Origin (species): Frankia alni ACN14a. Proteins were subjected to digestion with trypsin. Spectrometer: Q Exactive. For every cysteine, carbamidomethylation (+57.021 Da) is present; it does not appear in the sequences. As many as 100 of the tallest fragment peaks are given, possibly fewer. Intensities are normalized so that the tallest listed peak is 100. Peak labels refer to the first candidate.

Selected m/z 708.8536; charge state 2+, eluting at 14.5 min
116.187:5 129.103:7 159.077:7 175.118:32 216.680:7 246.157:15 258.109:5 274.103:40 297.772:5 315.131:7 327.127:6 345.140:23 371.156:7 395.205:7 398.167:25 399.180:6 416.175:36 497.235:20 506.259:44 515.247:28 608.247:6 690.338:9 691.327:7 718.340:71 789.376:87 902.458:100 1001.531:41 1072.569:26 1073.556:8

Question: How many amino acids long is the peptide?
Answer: 14 amino acid residues.

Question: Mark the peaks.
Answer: 175.118 y1 | 506.259 y4 | 718.340 y6 | 789.376 y7 | 902.458 y8 | 1001.531 y9 | 1072.569 y10 | 159.077 b2 | 274.103 b3 | 345.140 b4 | 416.175 b5 | 515.247 b6 | 327.127 b4-H2O | 398.167 b5-H2O | 497.235 b6-H2O | 258.109 internal DAA | 315.131 internal GDAA

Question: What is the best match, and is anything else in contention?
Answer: TGDAAVIAPDGHHR (99%)

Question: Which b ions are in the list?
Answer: b2, b3, b4, b5 and b6.